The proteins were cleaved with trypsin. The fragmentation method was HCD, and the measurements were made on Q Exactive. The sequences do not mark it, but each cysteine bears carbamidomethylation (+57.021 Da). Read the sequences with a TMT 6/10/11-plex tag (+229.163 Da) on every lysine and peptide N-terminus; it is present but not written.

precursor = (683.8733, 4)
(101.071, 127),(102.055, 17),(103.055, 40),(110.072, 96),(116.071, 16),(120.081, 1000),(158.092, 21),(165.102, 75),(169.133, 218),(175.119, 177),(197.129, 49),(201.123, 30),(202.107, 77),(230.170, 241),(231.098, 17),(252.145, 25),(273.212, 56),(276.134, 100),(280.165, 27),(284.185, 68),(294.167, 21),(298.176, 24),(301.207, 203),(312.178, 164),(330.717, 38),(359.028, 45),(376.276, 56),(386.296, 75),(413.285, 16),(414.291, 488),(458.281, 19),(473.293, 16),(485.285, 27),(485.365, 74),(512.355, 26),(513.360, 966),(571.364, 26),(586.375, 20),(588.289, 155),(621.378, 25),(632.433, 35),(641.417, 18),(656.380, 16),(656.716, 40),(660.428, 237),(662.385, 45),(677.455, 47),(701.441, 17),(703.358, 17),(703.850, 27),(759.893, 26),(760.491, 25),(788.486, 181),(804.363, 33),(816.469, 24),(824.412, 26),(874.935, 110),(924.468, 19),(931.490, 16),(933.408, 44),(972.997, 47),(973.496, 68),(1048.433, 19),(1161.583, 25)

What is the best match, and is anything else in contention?
ALVFQPVTELKDQ(+0.98)TDFEHR, near certain, 99%

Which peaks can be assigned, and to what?
101.071: imm Q, 102.055: imm E, 110.072: imm H, 120.081: imm F, 158.092: y1-17, 169.133: int(PV-28), 175.119: y1, 197.129: int(PV), 201.123: int(VT), 230.170: cleaved tag, 231.098: int(TE), 273.212: a1, 276.134: int(FQ), 280.165: int(PVT-18), 294.167: y2-18, 298.176: int(PVT), 301.207: b1, 312.178: y2, 386.296: a2, 414.291: b2, 473.293: int(KD), 485.365: a3, 513.360: b3, 586.375: int(LKD), 588.289: y4, 632.433: a4, 660.428: b4, 701.441: int(TELK), 759.893: y10^2+, 760.491: a5, 788.486: b5, 804.363: y6, 824.412: y11^2+, 874.935: y12^2+, 924.468: y13^2+, 933.408: y7, 972.997: y14^2+, 973.496: y14^2+ isotope, 1048.433: y8

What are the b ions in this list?
b1, b2, b3, b4 and b5.